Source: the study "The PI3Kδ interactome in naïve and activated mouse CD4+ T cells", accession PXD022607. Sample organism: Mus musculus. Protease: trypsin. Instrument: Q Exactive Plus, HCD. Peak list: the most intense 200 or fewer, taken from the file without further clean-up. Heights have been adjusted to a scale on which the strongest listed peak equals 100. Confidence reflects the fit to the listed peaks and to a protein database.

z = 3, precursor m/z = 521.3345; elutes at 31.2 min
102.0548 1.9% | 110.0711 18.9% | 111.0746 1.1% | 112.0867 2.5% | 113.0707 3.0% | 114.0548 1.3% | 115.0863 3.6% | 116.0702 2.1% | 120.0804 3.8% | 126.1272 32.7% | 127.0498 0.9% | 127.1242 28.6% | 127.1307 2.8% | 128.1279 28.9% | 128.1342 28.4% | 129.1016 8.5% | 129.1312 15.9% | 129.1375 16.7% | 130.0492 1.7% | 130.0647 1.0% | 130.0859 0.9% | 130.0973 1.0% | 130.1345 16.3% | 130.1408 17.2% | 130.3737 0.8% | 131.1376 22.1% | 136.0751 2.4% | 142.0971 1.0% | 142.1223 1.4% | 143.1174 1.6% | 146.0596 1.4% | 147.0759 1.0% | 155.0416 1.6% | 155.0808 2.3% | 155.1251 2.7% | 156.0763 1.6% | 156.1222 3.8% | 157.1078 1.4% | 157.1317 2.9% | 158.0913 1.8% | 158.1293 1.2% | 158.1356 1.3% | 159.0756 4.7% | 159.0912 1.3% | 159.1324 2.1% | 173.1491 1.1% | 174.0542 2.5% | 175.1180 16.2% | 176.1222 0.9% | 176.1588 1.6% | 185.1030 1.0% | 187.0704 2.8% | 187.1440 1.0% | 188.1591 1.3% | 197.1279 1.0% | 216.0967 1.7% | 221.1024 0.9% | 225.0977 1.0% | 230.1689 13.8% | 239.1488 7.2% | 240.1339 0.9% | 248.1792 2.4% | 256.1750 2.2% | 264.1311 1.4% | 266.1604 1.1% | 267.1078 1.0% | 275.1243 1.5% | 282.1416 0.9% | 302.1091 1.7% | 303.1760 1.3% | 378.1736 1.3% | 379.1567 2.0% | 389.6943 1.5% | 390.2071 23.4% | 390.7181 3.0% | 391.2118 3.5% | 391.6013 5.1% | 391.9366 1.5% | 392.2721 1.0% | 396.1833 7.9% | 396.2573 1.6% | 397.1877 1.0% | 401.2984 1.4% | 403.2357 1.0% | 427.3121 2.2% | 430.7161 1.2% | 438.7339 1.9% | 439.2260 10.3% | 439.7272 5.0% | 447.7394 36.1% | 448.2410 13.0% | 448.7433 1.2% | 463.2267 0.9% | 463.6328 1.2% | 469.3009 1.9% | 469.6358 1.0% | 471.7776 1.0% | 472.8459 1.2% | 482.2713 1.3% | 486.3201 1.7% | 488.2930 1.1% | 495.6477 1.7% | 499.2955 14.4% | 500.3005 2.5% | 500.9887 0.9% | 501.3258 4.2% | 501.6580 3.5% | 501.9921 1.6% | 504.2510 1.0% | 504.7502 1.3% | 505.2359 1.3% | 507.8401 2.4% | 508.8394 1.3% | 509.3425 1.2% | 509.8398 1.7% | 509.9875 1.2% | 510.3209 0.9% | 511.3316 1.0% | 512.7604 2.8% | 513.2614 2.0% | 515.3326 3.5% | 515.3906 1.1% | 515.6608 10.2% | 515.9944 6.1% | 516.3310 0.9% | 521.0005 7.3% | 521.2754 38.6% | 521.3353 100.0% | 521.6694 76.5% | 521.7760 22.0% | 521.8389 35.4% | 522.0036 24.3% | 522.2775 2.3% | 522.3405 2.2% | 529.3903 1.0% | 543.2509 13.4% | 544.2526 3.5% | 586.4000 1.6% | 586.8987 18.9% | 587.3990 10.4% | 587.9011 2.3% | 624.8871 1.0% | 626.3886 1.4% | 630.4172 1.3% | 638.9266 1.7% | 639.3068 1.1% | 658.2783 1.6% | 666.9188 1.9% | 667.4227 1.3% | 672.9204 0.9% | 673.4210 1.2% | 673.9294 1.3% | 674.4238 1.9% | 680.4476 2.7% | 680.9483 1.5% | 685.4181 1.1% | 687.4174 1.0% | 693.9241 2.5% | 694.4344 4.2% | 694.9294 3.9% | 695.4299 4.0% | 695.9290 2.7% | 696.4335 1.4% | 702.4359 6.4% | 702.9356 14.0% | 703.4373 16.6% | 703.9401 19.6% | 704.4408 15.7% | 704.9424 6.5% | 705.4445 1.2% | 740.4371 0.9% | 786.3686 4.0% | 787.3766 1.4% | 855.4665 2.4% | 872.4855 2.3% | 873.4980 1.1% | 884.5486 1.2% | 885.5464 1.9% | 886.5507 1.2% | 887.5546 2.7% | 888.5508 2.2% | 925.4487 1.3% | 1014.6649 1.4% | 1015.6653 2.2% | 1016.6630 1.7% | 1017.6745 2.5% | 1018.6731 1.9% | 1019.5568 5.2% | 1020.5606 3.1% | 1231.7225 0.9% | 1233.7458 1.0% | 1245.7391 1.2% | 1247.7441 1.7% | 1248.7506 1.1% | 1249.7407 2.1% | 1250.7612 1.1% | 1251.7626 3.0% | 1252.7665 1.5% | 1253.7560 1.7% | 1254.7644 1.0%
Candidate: (+229.16)-K(+229.16)K(+229.16)IDSQR
Confidence: 0.95
PTMs: a TMT 6/10/11-plex tag on the N-terminus, a TMT 6/10/11-plex tag on K1 and a TMT 6/10/11-plex tag on K2
Cleavages seen: 6 of 6
Order not shown by the fragments: none
Fragment assignments:
m/z 112.0867: immonium R-NH3
m/z 126.1272: reporter
m/z 127.1242: reporter
m/z 127.1307: reporter
m/z 128.1279: reporter
m/z 128.1342: reporter
m/z 129.1312: reporter
m/z 129.1375: reporter
m/z 130.1345: reporter
m/z 130.1408: reporter
m/z 131.1376: reporter
m/z 157.1078: y1-H2O
m/z 158.0913: y1-NH3
m/z 175.1180: y1
m/z 176.1222: y1 M+1
m/z 230.1689: intact tag
m/z 303.1760: y2
m/z 390.2071: y3
m/z 391.2118: y3 M+1
m/z 472.8459: b2^2
m/z 488.2930: y6^2
m/z 505.2359: y4
m/z 515.3326: precursor-H2O^3
m/z 515.6608: precursor-NH3^3
m/z 515.9944: precursor-NH3^3 M+1
m/z 516.3310: precursor-NH3^3 M+2
m/z 521.3353: precursor^3
m/z 521.6694: precursor^3 M+1
m/z 522.0036: precursor^3 M+2
m/z 522.3405: precursor^3 M+3
m/z 529.3903: b3^2
m/z 586.8987: b4^2
m/z 587.3990: b4^2 M+1
m/z 587.9011: b4^2 M+2
m/z 630.4172: b5^2
m/z 694.4344: b6^2